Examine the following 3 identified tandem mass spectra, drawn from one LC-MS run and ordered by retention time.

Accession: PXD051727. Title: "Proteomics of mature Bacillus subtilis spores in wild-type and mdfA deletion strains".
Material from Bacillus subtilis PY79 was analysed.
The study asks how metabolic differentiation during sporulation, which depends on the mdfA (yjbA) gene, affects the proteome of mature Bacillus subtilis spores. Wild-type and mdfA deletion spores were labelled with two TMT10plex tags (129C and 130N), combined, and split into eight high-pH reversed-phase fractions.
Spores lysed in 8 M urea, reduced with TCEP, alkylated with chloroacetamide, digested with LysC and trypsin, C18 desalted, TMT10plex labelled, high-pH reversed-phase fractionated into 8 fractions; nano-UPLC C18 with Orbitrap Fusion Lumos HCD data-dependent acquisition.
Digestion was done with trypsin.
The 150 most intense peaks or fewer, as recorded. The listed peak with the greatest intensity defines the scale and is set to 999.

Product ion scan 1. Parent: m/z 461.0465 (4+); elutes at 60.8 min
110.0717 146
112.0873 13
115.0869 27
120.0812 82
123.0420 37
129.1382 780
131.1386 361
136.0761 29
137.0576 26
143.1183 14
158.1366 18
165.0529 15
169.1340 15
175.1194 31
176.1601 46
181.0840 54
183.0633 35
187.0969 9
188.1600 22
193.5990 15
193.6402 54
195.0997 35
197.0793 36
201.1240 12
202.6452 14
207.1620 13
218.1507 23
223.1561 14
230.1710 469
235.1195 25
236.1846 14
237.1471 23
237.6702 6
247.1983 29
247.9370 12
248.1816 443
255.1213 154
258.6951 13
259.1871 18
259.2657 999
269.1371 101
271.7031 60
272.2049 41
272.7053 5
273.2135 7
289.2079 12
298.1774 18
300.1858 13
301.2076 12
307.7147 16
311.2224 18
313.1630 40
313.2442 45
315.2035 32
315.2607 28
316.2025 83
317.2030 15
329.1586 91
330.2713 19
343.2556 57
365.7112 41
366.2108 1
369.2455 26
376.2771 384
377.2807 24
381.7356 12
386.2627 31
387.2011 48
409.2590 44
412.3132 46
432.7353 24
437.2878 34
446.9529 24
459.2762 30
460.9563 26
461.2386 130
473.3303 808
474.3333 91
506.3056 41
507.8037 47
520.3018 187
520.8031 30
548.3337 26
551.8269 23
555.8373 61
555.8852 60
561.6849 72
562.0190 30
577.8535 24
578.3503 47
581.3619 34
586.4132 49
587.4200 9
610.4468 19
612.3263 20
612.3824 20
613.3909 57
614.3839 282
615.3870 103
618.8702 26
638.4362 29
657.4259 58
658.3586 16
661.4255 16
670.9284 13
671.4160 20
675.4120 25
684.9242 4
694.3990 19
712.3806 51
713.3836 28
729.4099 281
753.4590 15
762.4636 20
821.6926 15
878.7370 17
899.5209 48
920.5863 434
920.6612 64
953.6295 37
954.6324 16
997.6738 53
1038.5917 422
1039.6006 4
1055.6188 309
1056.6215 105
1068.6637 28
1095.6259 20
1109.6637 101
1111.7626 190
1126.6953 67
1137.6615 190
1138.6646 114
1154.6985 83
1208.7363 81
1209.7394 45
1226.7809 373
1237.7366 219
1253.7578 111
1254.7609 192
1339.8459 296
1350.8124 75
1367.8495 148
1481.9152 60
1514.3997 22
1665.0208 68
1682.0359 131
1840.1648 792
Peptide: [+229.1629]-RIDDLGRVVIPK[+229.1629] via the M+2 peak (confidence 0.99)
Share of listed intensity explained: 42%; Bonds covered: 10 of 11
Peak assignments:
376.2771 → y1
473.3303 → y2
586.4132 → y3
997.6738 → y7
555.8852 → y8^2
613.3909 → y9^2
193.6402 → b1^2
614.3839 → b3
729.4099 → b4
899.5209 → b6
1055.6188 → b7
1154.6985 → b8
577.8535 → b8^2
1253.7578 → b9
712.3806 → b4-NH3
1038.5917 → b7-NH3
1137.6615 → b8-NH3
618.8702 → b9-NH3^2
675.4120 → b10-NH3^2
1126.6953 → a8
112.0873 → imm R-NH3
230.1710 → tag ion
129.1382 → tag reporter
131.1386 → tag reporter
377.2807 → y1 iso1
474.3333 → y2 iso1
578.3503 → b8^2 iso1
587.4200 → y3 iso1
615.3870 → b3 iso1
713.3836 → b4-NH3 iso1
1039.6006 → b7-NH3 iso1
1056.6215 → b7 iso1
1138.6646 → b8-NH3 iso1
1254.7609 → b9 iso1

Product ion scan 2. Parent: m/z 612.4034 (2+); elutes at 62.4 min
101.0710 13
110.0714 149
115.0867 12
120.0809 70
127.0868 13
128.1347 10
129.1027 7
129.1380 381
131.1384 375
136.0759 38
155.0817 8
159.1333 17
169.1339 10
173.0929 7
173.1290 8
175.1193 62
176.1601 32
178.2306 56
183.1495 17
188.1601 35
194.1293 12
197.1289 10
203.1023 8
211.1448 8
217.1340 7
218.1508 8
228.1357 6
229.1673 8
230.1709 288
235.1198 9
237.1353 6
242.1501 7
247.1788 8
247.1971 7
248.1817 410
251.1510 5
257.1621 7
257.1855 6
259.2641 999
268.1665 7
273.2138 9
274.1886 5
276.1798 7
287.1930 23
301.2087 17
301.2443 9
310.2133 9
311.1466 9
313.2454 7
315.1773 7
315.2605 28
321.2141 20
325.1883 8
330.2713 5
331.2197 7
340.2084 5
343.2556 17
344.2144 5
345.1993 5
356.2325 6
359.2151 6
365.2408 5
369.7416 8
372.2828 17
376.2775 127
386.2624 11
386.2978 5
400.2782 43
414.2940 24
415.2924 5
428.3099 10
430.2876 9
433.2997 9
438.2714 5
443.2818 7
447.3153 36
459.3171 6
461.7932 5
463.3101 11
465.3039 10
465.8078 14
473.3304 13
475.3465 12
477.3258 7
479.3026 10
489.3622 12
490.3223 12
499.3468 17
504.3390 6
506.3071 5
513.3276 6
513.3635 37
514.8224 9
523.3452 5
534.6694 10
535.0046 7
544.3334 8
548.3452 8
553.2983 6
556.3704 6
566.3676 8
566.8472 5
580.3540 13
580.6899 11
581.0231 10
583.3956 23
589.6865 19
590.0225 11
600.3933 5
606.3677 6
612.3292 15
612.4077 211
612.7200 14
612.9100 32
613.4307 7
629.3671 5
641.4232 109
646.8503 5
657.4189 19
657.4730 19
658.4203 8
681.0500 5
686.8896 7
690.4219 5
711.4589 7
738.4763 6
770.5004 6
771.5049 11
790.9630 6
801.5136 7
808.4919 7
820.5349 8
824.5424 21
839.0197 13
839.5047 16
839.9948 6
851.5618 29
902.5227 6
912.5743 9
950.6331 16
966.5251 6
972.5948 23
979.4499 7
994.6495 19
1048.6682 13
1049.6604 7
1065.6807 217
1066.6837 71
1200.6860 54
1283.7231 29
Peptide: [+229.1629]-GIIQPIVVR (confidence 0.85) / anything else (confidence 0.15)
Share of listed intensity explained: 34%; Bonds covered: 8 of 8
Peak assignments:
175.1193 → y1
274.1886 → y2
583.3956 → y5
711.4589 → y6
356.2325 → y6^2
824.5424 → y7
287.1930 → b1
400.2782 → b2
513.3635 → b3
641.4232 → b4
738.4763 → b5
851.5618 → b6
950.6331 → b7
257.1621 → y2-NH3
566.3676 → y5-NH3
372.2828 → a2
613.4307 → a4
612.4077 → parent^2
101.0710 → imm Q
230.1709 → tag ion
128.1347 → tag reporter
129.1380 → tag reporter
131.1384 → tag reporter
612.9100 → parent^2 iso1

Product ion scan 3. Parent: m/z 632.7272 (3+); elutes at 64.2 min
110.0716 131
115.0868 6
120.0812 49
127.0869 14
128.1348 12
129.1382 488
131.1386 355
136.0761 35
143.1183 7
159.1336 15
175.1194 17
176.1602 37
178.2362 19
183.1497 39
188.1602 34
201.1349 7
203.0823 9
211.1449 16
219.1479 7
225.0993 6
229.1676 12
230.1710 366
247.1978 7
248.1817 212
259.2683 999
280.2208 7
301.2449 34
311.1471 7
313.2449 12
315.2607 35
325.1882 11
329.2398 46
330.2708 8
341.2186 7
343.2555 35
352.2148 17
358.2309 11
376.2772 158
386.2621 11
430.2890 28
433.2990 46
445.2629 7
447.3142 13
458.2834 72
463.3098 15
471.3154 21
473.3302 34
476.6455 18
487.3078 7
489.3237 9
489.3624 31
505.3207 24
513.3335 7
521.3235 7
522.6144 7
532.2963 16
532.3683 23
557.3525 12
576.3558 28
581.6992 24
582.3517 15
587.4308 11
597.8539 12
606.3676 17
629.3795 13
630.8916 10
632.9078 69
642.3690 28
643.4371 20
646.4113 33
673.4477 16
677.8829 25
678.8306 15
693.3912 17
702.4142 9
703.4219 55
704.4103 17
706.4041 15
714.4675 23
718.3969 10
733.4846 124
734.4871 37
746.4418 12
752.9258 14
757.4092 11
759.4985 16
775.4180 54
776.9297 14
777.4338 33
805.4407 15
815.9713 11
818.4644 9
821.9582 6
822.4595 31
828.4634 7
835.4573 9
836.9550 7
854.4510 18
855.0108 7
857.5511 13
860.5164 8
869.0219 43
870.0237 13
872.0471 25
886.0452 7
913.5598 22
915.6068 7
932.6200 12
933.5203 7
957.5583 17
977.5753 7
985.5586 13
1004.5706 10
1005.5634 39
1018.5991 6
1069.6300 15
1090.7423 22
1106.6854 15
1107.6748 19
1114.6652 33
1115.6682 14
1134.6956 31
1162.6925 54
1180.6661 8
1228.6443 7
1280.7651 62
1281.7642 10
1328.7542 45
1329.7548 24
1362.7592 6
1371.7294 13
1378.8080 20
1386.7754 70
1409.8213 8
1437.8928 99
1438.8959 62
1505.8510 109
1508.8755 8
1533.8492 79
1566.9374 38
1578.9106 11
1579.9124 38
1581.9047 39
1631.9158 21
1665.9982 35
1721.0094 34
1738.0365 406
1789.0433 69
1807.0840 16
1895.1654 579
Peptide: [+229.1629]-VEPSYK[+229.1629]PFLK[+229.1629] via the M+1 peak (confidence 0.85) / anything else (confidence 0.15)
Share of listed intensity explained: 40%; Bonds covered: 7 of 9
Peak assignments:
376.2772 → y1
489.3624 → y2
733.4846 → y4
1090.7423 → y5
1437.8928 → y8
1566.9374 → y9
329.2398 → b1
458.2834 → b2
642.3690 → b4
805.4407 → b5
1162.6925 → b6
301.2449 → a1
430.2890 → a2
777.4338 → a5
1134.6956 → a6
1895.1654 → parent
120.0812 → imm F
136.0761 → imm Y
230.1710 → tag ion
128.1348 → tag reporter
129.1382 → tag reporter
131.1386 → tag reporter
734.4871 → y4 iso1
1438.8959 → y8 iso1